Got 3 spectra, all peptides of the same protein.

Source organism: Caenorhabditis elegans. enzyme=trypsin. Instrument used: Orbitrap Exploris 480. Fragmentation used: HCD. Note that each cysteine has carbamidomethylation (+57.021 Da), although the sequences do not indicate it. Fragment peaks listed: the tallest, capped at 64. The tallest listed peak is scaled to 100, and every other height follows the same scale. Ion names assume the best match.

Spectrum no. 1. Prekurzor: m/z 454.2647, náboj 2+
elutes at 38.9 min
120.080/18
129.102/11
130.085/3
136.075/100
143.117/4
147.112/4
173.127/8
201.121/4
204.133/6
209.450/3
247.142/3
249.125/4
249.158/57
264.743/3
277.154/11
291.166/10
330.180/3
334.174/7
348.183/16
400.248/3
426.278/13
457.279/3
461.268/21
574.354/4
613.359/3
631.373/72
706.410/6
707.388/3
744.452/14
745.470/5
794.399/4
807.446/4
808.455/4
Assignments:
y(1)-H2O	129.102
y(1)-NH3	130.085
imm Y	136.075
y(1)	147.112
y(2)	204.133
a(2)	249.158
b(2)	277.154
y(3)	291.166
y(4)-H2O	330.180
b(3)	334.174
y(4)	348.183
y(5)	461.268
y(6)	574.354
y(7)-H2O	613.359
y(7)	631.373
y(8)	744.452
Proposed peptide: YLGILGSGK
ID confidence: near certain, 99%

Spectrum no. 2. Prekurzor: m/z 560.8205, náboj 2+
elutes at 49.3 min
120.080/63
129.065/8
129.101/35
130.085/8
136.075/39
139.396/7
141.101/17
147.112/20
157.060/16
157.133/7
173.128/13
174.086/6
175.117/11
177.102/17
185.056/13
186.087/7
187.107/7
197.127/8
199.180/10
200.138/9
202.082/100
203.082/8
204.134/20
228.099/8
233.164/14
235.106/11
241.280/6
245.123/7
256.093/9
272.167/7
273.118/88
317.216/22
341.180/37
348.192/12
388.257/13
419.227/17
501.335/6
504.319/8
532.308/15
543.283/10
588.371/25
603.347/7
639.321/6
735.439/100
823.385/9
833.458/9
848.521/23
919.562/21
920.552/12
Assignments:
imm F	120.080
y(1)-H2O	129.101
y(1)-NH3	130.085
y(1)	147.112
a(2)	174.086
b(2)-NH3	185.056
int. NA	186.087
y(2)-NH3	187.107
b(2)	202.082
b(2) isotope	203.082
y(2)	204.134
int. FS	235.106
a(3)	245.123
b(3)-NH3	256.093
b(3)	273.118
y(3)	317.216
int. IFS	348.192
y(4)	388.257
int. AIFS	419.227
y(5)	501.335
y(6)	588.371
y(7)	735.439
y(8)	848.521
y(9)	919.562
Proposed peptide: SNAIFSLAIGK
ID confidence: near certain, 99%

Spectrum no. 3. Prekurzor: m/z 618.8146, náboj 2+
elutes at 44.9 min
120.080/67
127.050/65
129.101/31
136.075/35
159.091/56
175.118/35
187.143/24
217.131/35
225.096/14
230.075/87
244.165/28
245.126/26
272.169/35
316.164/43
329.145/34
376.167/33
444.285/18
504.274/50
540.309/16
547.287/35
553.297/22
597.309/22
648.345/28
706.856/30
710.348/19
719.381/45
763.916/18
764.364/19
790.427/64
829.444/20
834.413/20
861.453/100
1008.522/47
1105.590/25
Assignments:
imm F	120.080
y(1)	175.118
int. PF-CO	217.131
int. PF	245.126
y(6)-NH3^2+	316.164
b(3)	376.167
y(11)^2+	553.297
y(6)	648.345
y(7)	719.381
y(8)	790.427
y(9)	861.453
y(10)	1008.522
y(11)	1105.590
Proposed peptide: MPFAAATIGMAR
ID confidence: near certain, 99%

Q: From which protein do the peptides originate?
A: Acyl-CoA dehydrogenase family member 9, mitochondrial (acdh-13, H2KYN3).

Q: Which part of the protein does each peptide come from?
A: SNAIFSLAIGK (117-127), YLGILGSGK (178-186), MPFAAATIGMAR (305-316).

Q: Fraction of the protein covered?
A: 5% of the sequence (32 out of 617 residues).